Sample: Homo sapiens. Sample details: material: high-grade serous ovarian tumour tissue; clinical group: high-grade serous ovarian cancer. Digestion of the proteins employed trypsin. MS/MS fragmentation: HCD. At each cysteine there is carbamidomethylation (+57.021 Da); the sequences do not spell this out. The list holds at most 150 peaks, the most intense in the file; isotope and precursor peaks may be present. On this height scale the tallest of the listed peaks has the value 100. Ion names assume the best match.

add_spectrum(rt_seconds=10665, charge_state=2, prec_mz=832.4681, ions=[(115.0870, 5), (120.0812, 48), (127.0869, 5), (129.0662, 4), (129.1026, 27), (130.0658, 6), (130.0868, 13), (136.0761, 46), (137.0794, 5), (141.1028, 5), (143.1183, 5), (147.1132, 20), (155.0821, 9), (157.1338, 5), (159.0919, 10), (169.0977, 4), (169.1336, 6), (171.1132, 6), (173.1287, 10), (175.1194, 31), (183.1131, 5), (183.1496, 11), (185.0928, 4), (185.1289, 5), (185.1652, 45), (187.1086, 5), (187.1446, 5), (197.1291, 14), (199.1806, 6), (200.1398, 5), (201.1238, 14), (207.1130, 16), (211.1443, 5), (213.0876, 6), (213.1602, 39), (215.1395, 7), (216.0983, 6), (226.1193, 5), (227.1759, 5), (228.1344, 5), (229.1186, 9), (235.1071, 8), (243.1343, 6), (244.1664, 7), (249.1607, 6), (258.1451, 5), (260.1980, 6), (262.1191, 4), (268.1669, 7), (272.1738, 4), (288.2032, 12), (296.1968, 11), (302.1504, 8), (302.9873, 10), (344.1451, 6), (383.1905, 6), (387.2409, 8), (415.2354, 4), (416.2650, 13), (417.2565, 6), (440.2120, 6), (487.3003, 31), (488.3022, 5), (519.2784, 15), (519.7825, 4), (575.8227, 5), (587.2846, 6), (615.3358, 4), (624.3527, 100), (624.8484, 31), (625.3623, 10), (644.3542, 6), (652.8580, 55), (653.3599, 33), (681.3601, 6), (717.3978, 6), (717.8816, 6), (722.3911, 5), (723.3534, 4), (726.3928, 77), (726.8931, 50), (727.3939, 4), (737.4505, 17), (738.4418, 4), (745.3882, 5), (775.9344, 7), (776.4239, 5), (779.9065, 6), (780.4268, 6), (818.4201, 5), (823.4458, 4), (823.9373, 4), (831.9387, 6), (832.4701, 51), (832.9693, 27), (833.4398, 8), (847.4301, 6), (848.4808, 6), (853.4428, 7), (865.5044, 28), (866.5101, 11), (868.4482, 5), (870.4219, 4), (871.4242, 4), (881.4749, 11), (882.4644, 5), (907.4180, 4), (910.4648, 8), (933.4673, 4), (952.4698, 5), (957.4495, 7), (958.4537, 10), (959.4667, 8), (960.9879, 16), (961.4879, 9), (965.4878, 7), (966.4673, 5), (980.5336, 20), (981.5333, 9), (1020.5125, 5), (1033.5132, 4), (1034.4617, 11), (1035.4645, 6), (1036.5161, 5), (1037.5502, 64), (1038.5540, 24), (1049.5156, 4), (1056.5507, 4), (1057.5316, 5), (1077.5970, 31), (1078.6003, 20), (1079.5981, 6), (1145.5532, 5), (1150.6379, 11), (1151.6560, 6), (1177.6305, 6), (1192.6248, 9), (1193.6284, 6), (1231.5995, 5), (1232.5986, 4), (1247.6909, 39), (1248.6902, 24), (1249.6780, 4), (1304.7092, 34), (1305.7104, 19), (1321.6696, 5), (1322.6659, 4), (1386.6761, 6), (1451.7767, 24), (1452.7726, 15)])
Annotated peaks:
y1 +R 175.12
y2 +L 288.20
y3 +Q 416.27
y4 +A 487.30
y5 +H 624.35
y6 +L 737.45
y7 +Q 865.50
y8 +D 980.53
y9 +G 1037.55
y9++ 519.28
y10 +L 1150.64
y10++ 575.82
y11 +P 1247.69
y12 +G 1304.71
y12++ 652.86
y13 +F 1451.78
y13++ 726.39
y14++ +V 775.93
b2 +LV 213.16
b4 +FG 417.26
b11 1177.63
y7-NH3 848.48
y9-NH3 1020.51
y11-H2O++ 615.34
y12-NH3++ 644.35
y13-NH3++ 717.88
b9-NH3 910.46
a2 185.17
parent++ 832.47
internal GP-CO 127.09
internal LG-CO 143.12
internal GP 155.08
internal LG 171.11
internal PL-CO 183.15
internal PL 211.14
internal GPL 268.17
internal FGP 302.15
internal PLGD 383.19
internal FGPL 415.24
F immonium 120.08
y4 iso1 488.30
y9++ iso1 519.78
y12++ iso1 653.36
y13++ iso1 726.89
y13++ iso2 727.39
parent++ iso1 832.97
y7 iso1 866.51
y8 iso1 981.53
y9 iso1 1038.55
y11 iso1 1248.69
y12 iso1 1305.71
y13 iso1 1452.77
Peptide candidates:
1) LVFGPLGDQLHAQLR	99%
Modifications: none
Calculated monoisotopic mass: 1662.9206 Da
Error: +0.6 ppm
Backbone bonds with an ion: 14 of 14
Protein: ETS-related transcription factor Elf-3 (ELF3, P78545)
Organism: Homo sapiens
Observed mass: 1662.922 Da